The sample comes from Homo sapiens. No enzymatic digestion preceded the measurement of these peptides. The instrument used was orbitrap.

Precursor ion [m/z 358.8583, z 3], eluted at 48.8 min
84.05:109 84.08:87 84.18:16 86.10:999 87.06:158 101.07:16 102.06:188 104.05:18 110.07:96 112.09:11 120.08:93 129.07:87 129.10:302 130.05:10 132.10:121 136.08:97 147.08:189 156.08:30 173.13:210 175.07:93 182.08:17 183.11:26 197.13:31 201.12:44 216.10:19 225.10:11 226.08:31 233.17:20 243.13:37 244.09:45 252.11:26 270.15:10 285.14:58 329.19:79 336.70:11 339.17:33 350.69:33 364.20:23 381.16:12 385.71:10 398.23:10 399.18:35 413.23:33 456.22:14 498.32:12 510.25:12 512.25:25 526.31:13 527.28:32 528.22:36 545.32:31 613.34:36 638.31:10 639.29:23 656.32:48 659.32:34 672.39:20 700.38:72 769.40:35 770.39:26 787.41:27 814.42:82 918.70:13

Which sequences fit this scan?
SSLKFHNEL (0.99)

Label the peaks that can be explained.
84.05  E-H2O immonium
84.08  K-NH3 immonium
86.10  L/I immonium
87.06  N immonium
102.06  E immonium
110.07  H immonium
120.08  F immonium
132.10  y(1)
147.08  a(2)
173.13  int(SL-CO)
175.07  b(2)
183.11  int(SL-H2O)
201.12  int(SL)
216.10  int(NE-CO)
226.08  int(NE-H2O)
243.13  y(2)-H2O
244.09  int(NE)
252.11  int(HN)
270.15  b(3)-H2O
285.14  int(FH)
350.69  b(6)++
381.16  int(HNE)
399.18  int(FHN)
413.23  int(KFH)
512.25  y(4)
526.31  int(LKFH)
527.28  int(KFHN)
528.22  int(FHNE)
659.32  y(5)
672.39  a(6)
700.38  b(6)
769.40  y(6)-H2O
770.39  y(6)-NH3
787.41  y(6)
814.42  b(7)

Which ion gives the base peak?
m/z 86.10: L/I immonium, the immonium ion of leucine or isoleucine.